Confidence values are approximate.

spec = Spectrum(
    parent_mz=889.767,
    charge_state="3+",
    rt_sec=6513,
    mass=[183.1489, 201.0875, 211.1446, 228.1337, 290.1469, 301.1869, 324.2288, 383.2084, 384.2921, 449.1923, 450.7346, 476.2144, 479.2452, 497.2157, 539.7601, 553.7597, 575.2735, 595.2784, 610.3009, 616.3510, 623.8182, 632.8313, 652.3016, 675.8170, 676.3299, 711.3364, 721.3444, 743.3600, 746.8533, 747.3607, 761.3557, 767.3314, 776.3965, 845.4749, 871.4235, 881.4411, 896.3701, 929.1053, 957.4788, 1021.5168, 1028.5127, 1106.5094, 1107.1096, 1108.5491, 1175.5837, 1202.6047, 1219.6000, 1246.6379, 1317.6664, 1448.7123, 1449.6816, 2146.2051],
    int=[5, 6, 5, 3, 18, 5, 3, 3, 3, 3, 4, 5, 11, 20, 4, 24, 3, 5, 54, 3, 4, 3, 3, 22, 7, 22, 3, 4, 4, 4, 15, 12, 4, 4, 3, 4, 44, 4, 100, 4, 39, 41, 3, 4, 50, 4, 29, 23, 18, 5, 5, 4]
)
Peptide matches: {"HSAAEVGDEPLLMAAFAPVWVADDR": 0.99}
Share of listed intensity explained: 88%
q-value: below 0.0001
Protein: Tetraacyldisaccharide 4'-kinase (lpxK, A1B3U2)
Neutral mass: 2666.279 Da
Order not shown by the fragments: H1-V6, P18-V19, A22-D23, D24-R25
Fragment matches: [(183.1489, "int(PL-CO)"), (201.0875, "int(AE)"), (211.1446, "int(PL)"), (290.1469, "y2"), (324.2288, "int(PLL)"), (383.2084, "int(PVW)"), (476.2144, "y4"), (479.2452, "y8(2+)"), (497.2157, "b10(2+)"), (553.7597, "b11(2+)"), (575.2735, "y5"), (595.2784, "b6"), (610.3009, "b12(2+)"), (623.8182, "y11(2+)"), (652.3016, "b7"), (675.8170, "b13(2+)"), (711.3364, "b14(2+)"), (743.3600, "y6-H2O"), (746.8533, "b15(2+)"), (747.3607, "b15(2+)+i"), (761.3557, "y6"), (767.3314, "b8"), (896.3701, "b9"), (957.4788, "y8"), (1028.5127, "y9"), (1106.5094, "b11"), (1175.5837, "y10"), (1219.6000, "b12"), (1246.6379, "y11"), (1317.6664, "y12"), (1448.7123, "y13")]

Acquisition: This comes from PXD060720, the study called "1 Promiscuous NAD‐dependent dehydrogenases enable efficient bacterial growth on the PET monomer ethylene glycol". The sample was taken from Paracoccus denitrificans SD1. Experimental condition: material: cells. Proteins were cut into peptides with trypsin. Spectra were recorded on Orbitrap Exploris 480 using HCD fragmentation.